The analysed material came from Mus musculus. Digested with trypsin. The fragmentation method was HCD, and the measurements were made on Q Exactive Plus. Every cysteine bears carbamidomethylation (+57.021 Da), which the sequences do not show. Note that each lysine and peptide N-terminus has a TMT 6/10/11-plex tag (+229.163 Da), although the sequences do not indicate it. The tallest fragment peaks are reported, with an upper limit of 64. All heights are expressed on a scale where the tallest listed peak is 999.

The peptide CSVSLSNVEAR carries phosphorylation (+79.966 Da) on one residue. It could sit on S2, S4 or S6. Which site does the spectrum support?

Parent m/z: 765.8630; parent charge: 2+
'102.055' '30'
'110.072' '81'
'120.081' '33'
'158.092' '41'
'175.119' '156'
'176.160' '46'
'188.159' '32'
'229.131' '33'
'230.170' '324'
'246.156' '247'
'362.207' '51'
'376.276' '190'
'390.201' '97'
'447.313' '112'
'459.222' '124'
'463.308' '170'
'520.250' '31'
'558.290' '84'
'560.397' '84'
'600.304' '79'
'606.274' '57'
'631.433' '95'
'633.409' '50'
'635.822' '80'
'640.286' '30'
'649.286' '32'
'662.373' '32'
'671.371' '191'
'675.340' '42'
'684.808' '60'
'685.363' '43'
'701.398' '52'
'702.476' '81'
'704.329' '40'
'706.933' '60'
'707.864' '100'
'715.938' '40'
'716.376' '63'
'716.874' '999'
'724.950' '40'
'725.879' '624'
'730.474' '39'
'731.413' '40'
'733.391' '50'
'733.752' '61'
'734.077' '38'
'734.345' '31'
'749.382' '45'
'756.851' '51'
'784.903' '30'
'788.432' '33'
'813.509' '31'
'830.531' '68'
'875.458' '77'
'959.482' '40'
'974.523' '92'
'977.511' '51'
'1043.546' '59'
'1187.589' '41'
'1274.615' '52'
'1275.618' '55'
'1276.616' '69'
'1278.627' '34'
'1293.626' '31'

It sits on S2: CS[+79.9663]VSLSNVEAR. The site that agrees with y8 at 875.458 and y9 at 974.523 is S2 and not S4. Supporting ion data: y6 at 675.340, y8 at 875.458 and y9 at 974.523. Fit: S2, not S6.

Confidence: confident, 99%
Peak labels:
E immonium	102.055
y1-NH3	158.092
y1	175.119
y2-NH3	229.131
intact tag	230.170
y2	246.156
a1	362.207
b1	390.201
b2-H3PO4	459.222
b3-H3PO4	558.290
y6	675.340
parent-H3PO4^2	716.874
parent-H2O^2	756.851
y7	788.432
y8	875.458
b7-H3PO4	959.482
y9	974.523
y10-H3PO4	1043.546
b9-H3PO4	1187.589